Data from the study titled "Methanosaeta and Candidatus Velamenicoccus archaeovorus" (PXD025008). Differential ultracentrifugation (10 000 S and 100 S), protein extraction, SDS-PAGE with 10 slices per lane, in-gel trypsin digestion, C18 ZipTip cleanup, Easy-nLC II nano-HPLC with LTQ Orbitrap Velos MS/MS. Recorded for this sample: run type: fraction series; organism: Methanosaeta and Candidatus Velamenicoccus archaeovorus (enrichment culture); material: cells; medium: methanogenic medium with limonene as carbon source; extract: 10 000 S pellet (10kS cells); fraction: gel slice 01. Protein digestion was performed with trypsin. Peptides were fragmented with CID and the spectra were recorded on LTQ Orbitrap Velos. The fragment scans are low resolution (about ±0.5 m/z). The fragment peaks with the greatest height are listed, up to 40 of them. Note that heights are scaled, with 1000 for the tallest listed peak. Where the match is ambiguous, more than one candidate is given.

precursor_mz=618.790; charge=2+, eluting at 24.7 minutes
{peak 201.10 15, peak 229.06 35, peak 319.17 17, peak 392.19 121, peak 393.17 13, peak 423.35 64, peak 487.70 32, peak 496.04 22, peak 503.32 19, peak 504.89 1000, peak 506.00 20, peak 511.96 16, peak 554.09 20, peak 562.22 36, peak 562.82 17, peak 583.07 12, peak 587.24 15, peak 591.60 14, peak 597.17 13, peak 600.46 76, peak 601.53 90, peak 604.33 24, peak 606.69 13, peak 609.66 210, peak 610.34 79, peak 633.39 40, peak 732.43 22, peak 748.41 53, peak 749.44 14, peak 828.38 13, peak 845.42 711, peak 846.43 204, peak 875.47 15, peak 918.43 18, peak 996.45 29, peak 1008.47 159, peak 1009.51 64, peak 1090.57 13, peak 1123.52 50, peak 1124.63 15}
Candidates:
1) IDYPDQGEATK (almost certain, 99%)
Mods: none | Calculated monoisotopic mass: 1235.5670 Da | Explained intensity: 84% | Bonds covered: 7 of 10 | Residues whose order the peaks leave open: G7-E8, A9-K11
Annotation:
{peak 201.10 15 "unknown", peak 229.06 35 "b2", peak 319.17 17 "unknown", peak 392.19 121 "b3", peak 393.17 13 "b3 M+1", peak 423.35 64 "y8^2", peak 487.70 32 "unknown", peak 496.04 22 "unknown", peak 503.32 19 "unknown", peak 504.89 1000 "y9^2", peak 506.00 20 "unknown", peak 511.96 16 "unknown", peak 554.09 20 "unknown", peak 562.22 36 "y10^2", peak 562.82 17 "unknown", peak 583.07 12 "unknown", peak 587.24 15 "unknown", peak 591.60 14 "unknown", peak 597.17 13 "unknown", peak 600.46 76 "unknown", peak 601.53 90 "unknown", peak 604.33 24 "b5", peak 606.69 13 "unknown", peak 609.66 210 "precursor-H2O^2", peak 610.34 79 "unknown", peak 633.39 40 "y6", peak 732.43 22 "b6", peak 748.41 53 "y7", peak 749.44 14 "y7 M+1", peak 828.38 13 "unknown", peak 845.42 711 "y8", peak 846.43 204 "y8 M+1", peak 875.47 15 "unknown", peak 918.43 18 "b8", peak 996.45 29 "unknown", peak 1008.47 159 "y9", peak 1009.51 64 "y9 M+1", peak 1090.57 13 "unknown", peak 1123.52 50 "y10", peak 1124.63 15 "y10 M+1"}